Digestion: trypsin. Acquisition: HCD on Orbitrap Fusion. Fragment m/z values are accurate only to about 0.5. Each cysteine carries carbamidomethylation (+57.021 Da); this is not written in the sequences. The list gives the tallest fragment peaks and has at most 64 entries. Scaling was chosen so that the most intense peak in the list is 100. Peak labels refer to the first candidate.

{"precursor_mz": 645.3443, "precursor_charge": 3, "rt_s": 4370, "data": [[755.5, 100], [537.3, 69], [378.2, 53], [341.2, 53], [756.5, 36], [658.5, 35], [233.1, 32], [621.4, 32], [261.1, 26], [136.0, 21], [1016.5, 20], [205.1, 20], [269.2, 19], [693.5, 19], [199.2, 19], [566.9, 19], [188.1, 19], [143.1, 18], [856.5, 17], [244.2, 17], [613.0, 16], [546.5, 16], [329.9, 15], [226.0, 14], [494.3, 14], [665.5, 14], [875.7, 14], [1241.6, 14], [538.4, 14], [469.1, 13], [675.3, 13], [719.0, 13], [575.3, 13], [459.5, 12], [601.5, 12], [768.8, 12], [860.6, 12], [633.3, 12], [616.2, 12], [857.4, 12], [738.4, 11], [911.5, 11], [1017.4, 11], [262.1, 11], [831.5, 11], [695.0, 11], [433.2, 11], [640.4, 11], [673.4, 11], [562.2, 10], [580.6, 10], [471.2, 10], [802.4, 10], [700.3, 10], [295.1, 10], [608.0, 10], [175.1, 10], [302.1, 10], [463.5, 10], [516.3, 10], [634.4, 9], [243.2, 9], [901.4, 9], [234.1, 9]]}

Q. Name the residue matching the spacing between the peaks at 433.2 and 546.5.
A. The residue matching the gap of 113.3 is leucine or isoleucine (L/I), residue mass 113.1.

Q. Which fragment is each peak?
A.
mz,ion
175.1,y1
658.5,y6
329.9,y6++
755.5,y7
378.2,y7++
856.5,y8
1016.5,y9
1241.6,y11
621.4,y11++
695.0,y12++
261.1,b2
433.2,b4
546.5,b5
693.5,b6
640.4,y6-H2O
243.2,b2-H2O
233.1,a2
665.5,a6
756.5,y7 13C
857.4,y8 13C
1017.4,y9 13C

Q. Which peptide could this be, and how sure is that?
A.
- LFATLFPQCTPPTVVSR (confidence 99%)

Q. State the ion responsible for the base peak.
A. Peak at m/z 755.5, assigned y7: the last 7 residues (PPTVVSR), charge 1+.

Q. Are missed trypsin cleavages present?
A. Zero missed sites.

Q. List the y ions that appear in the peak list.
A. y1, y6, y7, y8, y9, y11 and y12.

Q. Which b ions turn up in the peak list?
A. b2, b4, b5 and b6.